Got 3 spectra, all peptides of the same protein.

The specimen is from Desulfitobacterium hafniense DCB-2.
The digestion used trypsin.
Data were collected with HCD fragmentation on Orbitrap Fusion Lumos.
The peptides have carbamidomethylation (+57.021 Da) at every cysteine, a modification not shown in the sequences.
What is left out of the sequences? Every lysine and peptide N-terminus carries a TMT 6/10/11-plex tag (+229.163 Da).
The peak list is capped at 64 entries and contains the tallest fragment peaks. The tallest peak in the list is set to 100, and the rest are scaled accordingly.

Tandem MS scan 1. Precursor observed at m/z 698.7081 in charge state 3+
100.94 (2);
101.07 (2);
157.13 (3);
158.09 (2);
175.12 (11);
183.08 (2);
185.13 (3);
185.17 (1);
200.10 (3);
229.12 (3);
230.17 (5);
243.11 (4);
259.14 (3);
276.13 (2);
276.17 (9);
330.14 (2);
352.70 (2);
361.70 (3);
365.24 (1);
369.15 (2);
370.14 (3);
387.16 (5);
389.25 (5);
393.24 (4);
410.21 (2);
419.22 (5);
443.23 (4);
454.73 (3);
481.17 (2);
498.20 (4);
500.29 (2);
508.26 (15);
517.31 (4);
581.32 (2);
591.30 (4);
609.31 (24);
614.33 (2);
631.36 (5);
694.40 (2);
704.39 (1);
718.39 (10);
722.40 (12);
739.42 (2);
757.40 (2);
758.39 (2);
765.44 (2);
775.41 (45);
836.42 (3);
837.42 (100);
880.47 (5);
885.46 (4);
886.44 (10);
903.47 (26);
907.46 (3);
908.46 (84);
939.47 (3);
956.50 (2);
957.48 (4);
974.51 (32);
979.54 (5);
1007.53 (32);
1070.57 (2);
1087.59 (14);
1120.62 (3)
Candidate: YDTLDAVLAQGSNQITR - 99%
Assignments: 101.07 immonium Q, 157.13 LA-CO internal, 158.09 y1-NH3, 175.12 y1, 185.13 LA internal, 200.10 AQ internal, 229.12 LD internal, 230.17 whole tag, 243.11 NQ internal, 259.14 y2-NH3, 276.17 y2, 330.14 SNQ internal, 365.24 a1, 387.16 QGSN internal, 389.25 y3, 393.24 b1, 443.23 y8-H2O++, 500.29 y4-NH3, 508.26 b2, 517.31 y4, 581.32 a3, 591.30 b3-H2O, 609.31 b3, 614.33 y5-NH3, 631.36 y5, 694.40 a4, 704.39 b4-H2O, 718.39 y6, 722.40 b4, 757.40 y7-H2O, 758.39 y7-NH3, 775.41 y7, 837.42 b5, 880.47 a6, 885.46 y8-H2O, 886.44 y8-NH3, 903.47 y8, 908.46 b6, 956.50 y9-H2O, 957.48 y9-NH3, 974.51 y9, 979.54 a7, 1007.53 b7, 1070.57 y10-NH3, 1087.59 y10, 1120.62 b8

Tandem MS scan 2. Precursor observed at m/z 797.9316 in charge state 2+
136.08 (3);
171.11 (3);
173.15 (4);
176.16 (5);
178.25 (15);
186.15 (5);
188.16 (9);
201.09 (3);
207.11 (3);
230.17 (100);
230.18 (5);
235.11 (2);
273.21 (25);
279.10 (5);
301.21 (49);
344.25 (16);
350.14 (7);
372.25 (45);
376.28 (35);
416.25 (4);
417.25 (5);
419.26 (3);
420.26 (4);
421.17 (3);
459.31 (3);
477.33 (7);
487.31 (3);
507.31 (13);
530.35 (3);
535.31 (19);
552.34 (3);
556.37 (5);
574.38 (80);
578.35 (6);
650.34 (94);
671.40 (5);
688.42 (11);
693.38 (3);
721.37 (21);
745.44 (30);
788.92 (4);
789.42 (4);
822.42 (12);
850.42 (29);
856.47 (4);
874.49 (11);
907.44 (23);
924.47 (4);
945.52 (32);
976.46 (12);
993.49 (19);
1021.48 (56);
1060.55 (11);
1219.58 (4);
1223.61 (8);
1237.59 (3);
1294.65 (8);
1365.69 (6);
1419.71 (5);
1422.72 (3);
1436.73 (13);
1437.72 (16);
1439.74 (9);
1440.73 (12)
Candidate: AAYDAEGNPTK - 99%
Assignments: 136.08 immonium Y, 201.09 AE internal, 207.11 AY-CO internal, 230.17 whole tag, 235.11 AY internal, 273.21 a1, 279.10 YD internal, 301.21 b1, 344.25 a2, 350.14 AYD internal, 372.25 b2, 376.28 y1, 421.17 AYDA internal, 459.31 y2-H2O, 477.33 y2, 507.31 a3, 535.31 b3, 556.37 y3-H2O, 574.38 y3, 650.34 b4, 671.40 y4-NH3, 688.42 y4, 693.38 a5, 721.37 b5, 745.44 y5, 788.92 p-H2O++, 789.42 p-NH3++, 822.42 a6, 850.42 b6, 856.47 y6-H2O, 874.49 y6, 907.44 b7, 945.52 y7, 993.49 a8, 1021.48 b8, 1060.55 y8, 1219.58 b10, 1223.61 y9, 1294.65 y10

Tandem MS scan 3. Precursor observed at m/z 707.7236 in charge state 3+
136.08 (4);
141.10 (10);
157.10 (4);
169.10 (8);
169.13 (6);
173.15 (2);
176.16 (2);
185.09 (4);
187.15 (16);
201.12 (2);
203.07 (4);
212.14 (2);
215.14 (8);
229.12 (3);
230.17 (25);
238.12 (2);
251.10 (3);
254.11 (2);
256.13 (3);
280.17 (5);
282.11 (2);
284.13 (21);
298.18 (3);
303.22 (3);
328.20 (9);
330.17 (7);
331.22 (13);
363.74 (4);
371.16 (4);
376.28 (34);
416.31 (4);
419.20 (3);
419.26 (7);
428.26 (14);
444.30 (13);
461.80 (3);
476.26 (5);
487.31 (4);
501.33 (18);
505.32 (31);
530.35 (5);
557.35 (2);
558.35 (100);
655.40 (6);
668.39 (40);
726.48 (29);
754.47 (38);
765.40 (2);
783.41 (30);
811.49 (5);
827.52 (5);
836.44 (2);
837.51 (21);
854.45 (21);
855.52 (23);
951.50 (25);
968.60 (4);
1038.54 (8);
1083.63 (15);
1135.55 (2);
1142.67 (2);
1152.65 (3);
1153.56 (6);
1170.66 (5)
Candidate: TLGGPVTLDSPADYEK - 99%
Assignments: 136.08 immonium Y, 141.10 PA-CO internal, 157.10 SP-CO internal, 169.10 PA internal, 185.09 SP internal, 187.15 TL-CO internal, 201.12 VT internal, 203.07 DS internal, 215.14 TL internal, 229.12 LD internal, 230.17 whole tag, 238.12 SPA-H2O internal, 256.13 SPA internal, 280.17 PVT-H2O internal, 284.13 PAD internal, 298.18 PVT internal, 303.22 a1, 330.17 TLD internal, 331.22 b1, 371.16 DSPA internal, 376.28 y1, 416.31 a2, 444.30 b2, 476.26 y6++, 487.31 y2-H2O, 501.33 b3, 505.32 y2, 530.35 a4, 558.35 b4, 655.40 b5, 668.39 y3, 726.48 a6, 754.47 b6, 765.40 y4-H2O, 783.41 y4, 827.52 a7, 836.44 y5-H2O, 837.51 b7-H2O, 854.45 y5, 855.52 b7, 951.50 y6, 968.60 b8, 1038.54 y7, 1083.63 b9, 1135.55 y8-H2O, 1142.67 a10, 1152.65 b10-H2O, 1153.56 y8, 1170.66 b10

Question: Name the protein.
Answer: Glycine--tRNA ligase beta subunit (glyS, B8FUJ0).

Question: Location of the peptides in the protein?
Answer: AAYDAEGNPTK (78-88), TLGGPVTLDSPADYEK (190-205), YDTLDAVLAQGSNQITR (547-563).

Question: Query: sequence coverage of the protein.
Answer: The protein has 690 residues and they cover 44 of them (6%).